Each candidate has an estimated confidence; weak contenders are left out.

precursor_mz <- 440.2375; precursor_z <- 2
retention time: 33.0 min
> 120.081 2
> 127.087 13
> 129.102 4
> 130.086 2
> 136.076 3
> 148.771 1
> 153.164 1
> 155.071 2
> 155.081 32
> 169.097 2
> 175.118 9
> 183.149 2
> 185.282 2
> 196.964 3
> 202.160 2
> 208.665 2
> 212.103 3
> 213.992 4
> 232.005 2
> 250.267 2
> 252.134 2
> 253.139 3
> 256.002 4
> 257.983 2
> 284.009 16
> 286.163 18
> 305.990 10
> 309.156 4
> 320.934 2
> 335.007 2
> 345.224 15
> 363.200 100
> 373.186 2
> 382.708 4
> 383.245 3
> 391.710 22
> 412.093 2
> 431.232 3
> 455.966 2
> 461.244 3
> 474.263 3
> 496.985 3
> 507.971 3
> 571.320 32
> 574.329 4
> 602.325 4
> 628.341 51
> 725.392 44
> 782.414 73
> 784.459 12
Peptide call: PGPGPEGLR
ID confidence: high, 99%
Formula: C38H62N12O12
Precursor error: -0.6 ppm
Bond coverage: 7 of 8
Taxon: Homo sapiens
Neutral mass: 878.460 Da
Matched peaks:
a2: 127.087
b2: 155.081
y1: 175.118
int. GPG: 212.103
b3: 252.134
y5++: 286.163
b4: 309.156
y3: 345.224
y7++: 363.200
y8-H2O++: 382.708
y8++: 391.710
parent-H2O++: 431.232
y4: 474.263
y5: 571.320
y6: 628.341
y7: 725.392
y8: 782.414

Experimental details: The sample was taken from Homo sapiens. Protein digestion was performed with trypsin. Method used for fragmentation: HCD.